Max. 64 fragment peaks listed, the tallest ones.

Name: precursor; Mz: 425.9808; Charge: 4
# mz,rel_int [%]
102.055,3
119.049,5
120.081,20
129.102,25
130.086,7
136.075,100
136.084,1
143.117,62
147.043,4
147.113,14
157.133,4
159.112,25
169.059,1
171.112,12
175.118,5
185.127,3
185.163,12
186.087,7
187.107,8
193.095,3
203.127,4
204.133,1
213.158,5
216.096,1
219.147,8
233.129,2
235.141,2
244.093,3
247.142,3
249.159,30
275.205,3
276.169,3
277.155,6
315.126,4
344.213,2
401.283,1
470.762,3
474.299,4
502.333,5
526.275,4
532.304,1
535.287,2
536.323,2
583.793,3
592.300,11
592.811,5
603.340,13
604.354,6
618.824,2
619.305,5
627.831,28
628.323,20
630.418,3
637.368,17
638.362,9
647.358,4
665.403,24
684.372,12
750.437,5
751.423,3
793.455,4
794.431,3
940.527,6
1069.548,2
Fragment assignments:
y1 +K 147.113
y2 +K 275.205
y4 +NF 536.323
y6 +KE 793.455
y7 +F 940.527
y7²⁺ 470.762
y8 +E 1069.548
y8²⁺ 535.287
y9²⁺ +N 592.300
y10²⁺ +A 627.831
y11²⁺ +L 684.372
b2 +AV 171.112
y1-H2O 129.102
y1-NH3 130.086
y3-NH3²⁺ 203.127
y5-H2O 647.358
y8-H2O²⁺ 526.275
y9-NH3²⁺ 583.793
y10-H2O²⁺ 618.824
y10-NH3²⁺ 619.305
a2 143.117
int(LA-CO) 157.133
int(LA) 185.127
int(AN) 186.087
int(NE-CO) 216.096
int(NE) 244.093
int(YL-CO) 249.159
int(FK) 276.169
int(YL) 277.155
Imm-E 102.055
Imm-F 120.081
Imm-Y 136.075
Candidate peptides:
#1 AVYLANEFKENFKK [99%]
Monoisotopic mass: 1699.8934 Da; Bond coverage: 10 of 13; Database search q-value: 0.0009; From protein: Phosphoenolpyruvate carboxykinase (ATP) (pckA, P54418); Position in protein: 499-512; Stretches of unproven order: A1-V2, K9-E10, N11-F12

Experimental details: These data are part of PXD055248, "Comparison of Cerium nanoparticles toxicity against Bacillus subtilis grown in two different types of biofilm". Source organism: Bacillus subtilis. The study compares the proteome of Bacillus subtilis grown in two biofilm modes, pellicle biofilm and swarming, and the bacterial response to cerium oxide and SiO2 nanoparticles at high and low concentrations in each mode. Shotgun proteomics was used to find differences linked to growth mode, such as sporulation, and to nanoparticle exposure, such as iron homeostasis. Protease used: trypsin. Instrument | Q Exactive.